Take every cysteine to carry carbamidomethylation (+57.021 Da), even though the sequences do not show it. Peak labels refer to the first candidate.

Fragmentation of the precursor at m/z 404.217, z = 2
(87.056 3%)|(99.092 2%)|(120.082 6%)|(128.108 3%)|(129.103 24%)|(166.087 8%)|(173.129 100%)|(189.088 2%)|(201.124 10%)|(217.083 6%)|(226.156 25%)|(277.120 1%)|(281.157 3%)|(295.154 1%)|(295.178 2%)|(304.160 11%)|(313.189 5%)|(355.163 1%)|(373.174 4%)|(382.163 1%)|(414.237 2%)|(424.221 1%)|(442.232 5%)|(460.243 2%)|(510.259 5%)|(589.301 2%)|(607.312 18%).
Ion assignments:
166.087 y1
382.163 y3
510.259 y4
607.312 y5
304.160 y5²⁺
201.124 b2
277.120 y2-H2O
589.301 y5-H2O
295.154 y5-H2O²⁺
173.129 a2
189.088 int SE-CO
217.083 int SE
226.156 int PK
295.178 int PKS-H2O
313.189 int PKS
442.232 int PKSE
120.082 imm(F)
Candidate peptides:
- SLPKSEF | very strong
Modified residues: none
Formula: C37H58N8O12
Theoretical neutral mass: 806.4174 Da
Explained intensity: 82%
Cleavages seen: 4 of 6
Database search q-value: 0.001
Measured neutral mass: 806.419 Da
Residues the ladder does not order: S1-L2, S5-E6

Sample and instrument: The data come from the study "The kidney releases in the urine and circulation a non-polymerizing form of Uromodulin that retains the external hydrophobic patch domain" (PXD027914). Organism of origin: Homo sapiens. Experimental condition: method: Orbitrap Fusion Lumos, chymotrypsin digest, EThcD. Enzyme used for proteolysis: chymotrypsin. Fragmentation = HCD.